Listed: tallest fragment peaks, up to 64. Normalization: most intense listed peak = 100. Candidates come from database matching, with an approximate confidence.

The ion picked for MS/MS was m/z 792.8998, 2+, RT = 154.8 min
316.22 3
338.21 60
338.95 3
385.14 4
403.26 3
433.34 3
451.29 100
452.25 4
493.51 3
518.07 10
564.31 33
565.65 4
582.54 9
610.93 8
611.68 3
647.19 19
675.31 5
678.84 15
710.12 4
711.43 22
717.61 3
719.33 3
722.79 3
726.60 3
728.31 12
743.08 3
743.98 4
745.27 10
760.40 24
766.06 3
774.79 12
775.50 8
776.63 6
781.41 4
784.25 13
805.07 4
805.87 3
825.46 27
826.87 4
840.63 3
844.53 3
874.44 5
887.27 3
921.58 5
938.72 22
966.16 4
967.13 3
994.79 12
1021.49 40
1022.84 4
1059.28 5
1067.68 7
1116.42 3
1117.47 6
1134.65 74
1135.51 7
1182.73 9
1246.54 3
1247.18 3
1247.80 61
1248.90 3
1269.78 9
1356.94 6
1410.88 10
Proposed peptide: [+42.0106]-SVSSDELNFLIYR (confidence 0.99)
Mods: acetylation on the N-terminus
Formula: C71H109N17O24
Calculated monoisotopic mass: 1583.7831 Da
Error: +1.2 ppm
Intensity explained: 79%
Cleavages seen: 12 of 12
Protein match: Transducin family protein / WD-40 repeat family protein (PAPYR_3834, A0ABQ8UMS8)
Position in protein: 2-14
Taxon: Paratrimastix pyriformis
Precursor neutral mass: 1583.785 Da
Order not shown by the fragments: none
Fragment assignments:
y2	338.21
y3	451.29
y4	564.31
y5	711.43
y6	825.46
y7	938.72
y8	1067.68
y9	1182.73
y10	1269.78
y11++	678.84
y12++	728.31
b3	316.22
b4	403.26
b5	518.07
b6	647.19
b7	760.40
b8	874.44
b9	1021.49
b10	1134.65
b11	1247.80
b12	1410.88
y3-H2O	433.34
y7-NH3	921.58
b4-H2O	385.14
b10-H2O	1116.42
b10-NH3	1117.47
p-H2O++	784.25
y3 13C	452.25
b10 13C	1135.51
b11 13C	1248.90

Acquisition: Sample source (organism): Paratrimastix pyriformis. Conditions of this sample: material: cells; tmt channels: differential centrifugation subcellular fractions (LOPIT). Digestion: trypsin. The instrument in this experiment was Orbitrap Fusion; ions were fragmented by CID. Fragment tolerance: 0.5 m/z.